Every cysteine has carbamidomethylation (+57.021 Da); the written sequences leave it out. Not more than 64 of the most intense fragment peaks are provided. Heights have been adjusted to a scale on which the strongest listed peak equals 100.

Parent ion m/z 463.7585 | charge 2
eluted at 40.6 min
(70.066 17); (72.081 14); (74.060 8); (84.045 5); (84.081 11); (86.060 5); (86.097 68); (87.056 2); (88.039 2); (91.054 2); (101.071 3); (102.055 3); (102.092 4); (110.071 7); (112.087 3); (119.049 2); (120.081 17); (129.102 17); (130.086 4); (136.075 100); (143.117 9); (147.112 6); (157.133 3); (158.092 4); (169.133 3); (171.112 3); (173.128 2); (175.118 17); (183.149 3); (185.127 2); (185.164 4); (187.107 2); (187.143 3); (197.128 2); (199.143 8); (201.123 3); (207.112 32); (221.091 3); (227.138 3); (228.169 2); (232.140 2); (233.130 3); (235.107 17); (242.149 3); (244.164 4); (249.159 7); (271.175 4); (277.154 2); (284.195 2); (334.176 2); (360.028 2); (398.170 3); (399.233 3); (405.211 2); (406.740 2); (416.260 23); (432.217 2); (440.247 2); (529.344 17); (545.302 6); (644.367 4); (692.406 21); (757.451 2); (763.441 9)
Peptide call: YAYLGALR
Probability correct: 99%
Also possible: none close
Modified residues: none
Elemental formula: C44H67N11O11
Share of listed intensity explained: 64%
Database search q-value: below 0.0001
Protein: NADH-ubiquinone oxidoreductase chain 1 (nad1, F1DGP3)
Protein positions: 134-141
Matched peaks:
ion	m/z
immonium L/I	86.10
immonium R-NH3	112.09
immonium Y	136.08
internal LG-CO	143.12
internal AL-CO	157.13
y1-NH3	158.09
internal LG	171.11
y1	175.12
internal AL	185.13
a2	207.11
b2	235.11
internal LGA	242.15
internal YL-CO	249.16
y2-NH3	271.18
internal YL	277.15
internal YLG	334.18
b3	398.17
y4-NH3	399.23
internal AYLG	405.21
y4	416.26
y5	529.34
y6	692.41
y7	763.44

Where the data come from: Biological source: Phaeodactylum tricornutum. The study follows the in vivo localisation of fluorescently tagged iron starvation induced proteins in the diatom Phaeodactylum tricornutum under different iron sources and iron status. A global proteomic analysis compared iron-deficient cells with iron-deficient cells exposed to the siderophore-analogue gallium-desferrichrome (Ga(III)-DFCH) to identify cellular responses to siderophores. Sample conditions: material: cells. Proteins were cut into peptides with trypsin. Which instrument? Q Exactive Plus.